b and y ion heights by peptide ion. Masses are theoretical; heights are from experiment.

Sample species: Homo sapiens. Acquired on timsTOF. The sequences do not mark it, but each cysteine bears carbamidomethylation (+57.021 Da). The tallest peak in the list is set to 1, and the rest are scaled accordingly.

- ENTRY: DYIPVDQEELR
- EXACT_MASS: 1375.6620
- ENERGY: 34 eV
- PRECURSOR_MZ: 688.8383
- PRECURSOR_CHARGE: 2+
m/z 相対強度 帰属
279.098 0.199 b2
288.203 0.136 y2
392.182 0.090 b3
417.246 0.131 y3
489.234 0.090 b4
546.288 0.081 y4
674.347 0.132 y5
789.374 0.279 y6
888.442 0.194 y7
985.495 1.000 y8
1098.579 0.055 y9

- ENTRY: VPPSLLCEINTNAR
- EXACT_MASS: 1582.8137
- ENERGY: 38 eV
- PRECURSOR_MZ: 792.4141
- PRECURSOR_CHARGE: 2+
m/z 相対強度 帰属
294.181 0.947 b3
360.199 0.407 y3
381.213 0.478 b4
494.297 0.682 b5
575.290 0.796 y5
607.381 0.310 b6
688.374 0.381 y6
767.412 0.858 b7
817.416 0.672 y7
896.455 0.434 b8
977.447 0.451 y8
1009.539 0.496 b9
1090.531 1.000 y9
1203.615 0.867 y10
1224.629 0.593 b11
1290.647 0.708 y11
1387.700 0.593 y12
1484.753 0.796 y13

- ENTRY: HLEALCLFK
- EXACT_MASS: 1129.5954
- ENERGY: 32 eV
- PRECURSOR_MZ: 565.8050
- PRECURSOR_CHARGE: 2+
m/z 相対強度 帰属
251.150 0.574 b2
294.181 0.213 y2
380.193 0.482 b3
451.230 0.401 b4
564.314 1.000 b5
567.296 0.330 y4
680.380 0.406 y5
724.345 0.381 b6
751.417 0.355 y6
837.429 0.381 b7
880.460 0.447 y7
984.497 0.188 b8
993.544 0.391 y8

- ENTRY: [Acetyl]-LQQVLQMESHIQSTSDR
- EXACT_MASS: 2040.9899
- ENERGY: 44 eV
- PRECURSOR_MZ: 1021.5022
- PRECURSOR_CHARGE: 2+
m/z 相対強度 帰属
377.178 0.790 y3
511.287 0.870 b4
693.316 0.740 y6
752.430 0.580 b6
806.400 0.690 y7
883.471 0.670 b7
943.459 1.000 y8
1012.513 0.960 b8
1030.491 0.800 y9
1236.604 0.580 b10
1290.574 0.570 y11
1349.688 0.420 b11
1418.633 0.310 y12

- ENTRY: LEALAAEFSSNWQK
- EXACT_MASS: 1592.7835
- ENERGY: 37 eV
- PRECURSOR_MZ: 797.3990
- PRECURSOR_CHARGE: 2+
m/z 相対強度 帰属
243.134 0.432 b2
275.171 0.334 y2
314.171 1.000 b3
427.255 0.387 b4
461.251 0.304 y3
498.292 0.571 b5
569.329 0.331 b6
575.294 0.105 y4
662.326 0.575 y5
698.372 0.169 b7
749.358 0.301 y6
845.440 0.259 b8
896.426 0.613 y7
1025.469 0.259 y8
1096.506 0.534 y9
1133.547 0.173 b11
1167.543 0.195 y10
1280.627 0.132 y11
1319.627 0.263 b12
1351.664 0.244 y12
1447.685 0.165 b13
1480.707 0.244 y13

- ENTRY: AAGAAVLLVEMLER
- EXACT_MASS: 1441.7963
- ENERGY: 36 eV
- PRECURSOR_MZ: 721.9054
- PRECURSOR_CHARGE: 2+
m/z 相対強度 帰属
271.140 0.282 b4
304.162 0.088 y2
342.177 0.435 b5
417.246 0.244 y3
441.246 0.552 b6
548.286 0.480 y4
554.330 0.201 b7
667.414 0.224 b8
677.329 0.675 y5
766.482 0.214 b9
776.397 0.422 y6
889.481 1.000 y7
895.525 0.172 b10
1002.565 0.653 y8
1101.634 0.292 y9
1172.671 0.250 y10
1243.708 0.156 y11
1300.729 0.279 y12

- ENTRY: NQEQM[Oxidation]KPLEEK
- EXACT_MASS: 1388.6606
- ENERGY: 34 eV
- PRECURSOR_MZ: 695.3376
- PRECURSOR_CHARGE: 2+
m/z 相対強度 帰属
276.155 0.269 y2
372.151 0.933 b3
405.198 0.487 y3
615.335 0.311 y5
647.245 0.428 b5
743.430 0.983 y6
775.340 0.840 b6
890.465 0.580 y7
1114.520 1.000 b9
1147.566 0.487 y9
1243.562 0.412 b10

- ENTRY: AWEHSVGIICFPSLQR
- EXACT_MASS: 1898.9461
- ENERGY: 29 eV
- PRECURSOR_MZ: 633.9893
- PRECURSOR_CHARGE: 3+
m/z 相対強度 帰属
300.677 0.640 y5++
303.178 0.398 y2
454.226 0.624 y7++
577.277 0.554 b10++
600.346 1.000 y5
611.257 0.333 b5
747.415 0.167 y6
767.347 0.371 b7
880.431 0.306 b8
907.445 0.183 y7
993.515 0.263 b9
1020.530 0.650 y8
1153.546 0.613 b10
1300.614 0.333 b11

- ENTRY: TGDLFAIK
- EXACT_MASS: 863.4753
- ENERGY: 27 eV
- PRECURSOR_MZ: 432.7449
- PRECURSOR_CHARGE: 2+
m/z 相対強度 帰属
260.197 0.386 y2
274.103 0.593 b3
331.234 0.497 y3
478.302 0.669 y4
591.386 0.503 y5
605.293 0.393 b6
706.413 0.310 y6
763.435 1.000 y7

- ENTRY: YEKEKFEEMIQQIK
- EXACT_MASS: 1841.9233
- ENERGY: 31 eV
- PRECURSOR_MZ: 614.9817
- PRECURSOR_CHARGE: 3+
m/z 相対強度 帰属
260.197 0.340 y2
293.113 0.882 b2
380.723 0.817 y6++
388.255 0.255 y3
413.211 0.203 b6++
477.732 1.000 b7++
516.314 0.425 y4
542.253 0.288 b8++
550.251 0.418 b4
607.774 0.392 b9++
629.398 0.327 y5
647.347 0.575 y10++
664.316 0.601 b10++
711.869 0.516 y11++
728.345 0.654 b11++
760.439 0.412 y6
775.916 0.869 y12++
792.374 0.229 b12++
825.414 0.327 b6
840.437 0.399 y13++
889.481 0.941 y7
1018.524 0.438 y8
1083.499 0.366 b8
1165.592 0.359 y9
1214.540 0.464 b9

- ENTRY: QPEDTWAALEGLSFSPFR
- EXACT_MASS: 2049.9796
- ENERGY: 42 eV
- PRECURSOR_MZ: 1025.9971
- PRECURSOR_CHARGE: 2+
m/z 相対強度 帰属
419.240 0.833 y3
470.188 0.577 b4
506.272 1.000 y4
571.236 0.289 b5
653.341 0.321 y5
740.373 0.635 y6
757.315 0.385 b6
828.352 0.295 b7
853.457 0.391 y7
899.389 0.359 b8
910.478 0.551 y8
1012.473 0.199 b9
1039.521 0.314 y9
1141.516 0.256 b10
1152.605 0.212 y10
1223.642 0.673 y11
1294.679 0.526 y12
1311.622 0.295 b12
1398.654 0.321 b13
1632.754 0.481 b15

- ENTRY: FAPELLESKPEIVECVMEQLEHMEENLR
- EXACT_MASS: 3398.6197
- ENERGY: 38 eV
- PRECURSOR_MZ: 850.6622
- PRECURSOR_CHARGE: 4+
m/z 相対強度 帰属
531.289 0.568 y4
558.292 0.379 b5
649.812 0.455 y10++
660.331 0.341 y5
671.376 0.788 b6
714.333 1.000 y11++
727.401 0.901 b13++
779.853 0.697 y12++
791.372 0.477 y6
800.419 0.508 b7
829.387 0.629 y13++
909.403 0.644 y14++
928.431 0.553 y7
973.924 0.742 y15++
1015.546 0.250 b9
1080.000 0.833 y17++
1170.557 0.318 y9
1193.048 0.917 y19++
1453.794 0.242 b13

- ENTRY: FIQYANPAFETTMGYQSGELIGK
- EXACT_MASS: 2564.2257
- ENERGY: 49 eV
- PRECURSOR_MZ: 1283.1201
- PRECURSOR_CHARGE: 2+
m/z 相対強度 帰属
389.218 0.360 b3
430.302 0.441 y4
552.282 0.727 b4
559.345 0.453 y5
623.319 0.453 b5
737.362 0.385 b6
1051.542 1.000 y10
1052.520 0.776 b9
1282.610 0.379 b11
1283.630 0.422 y12
1571.720 0.255 b14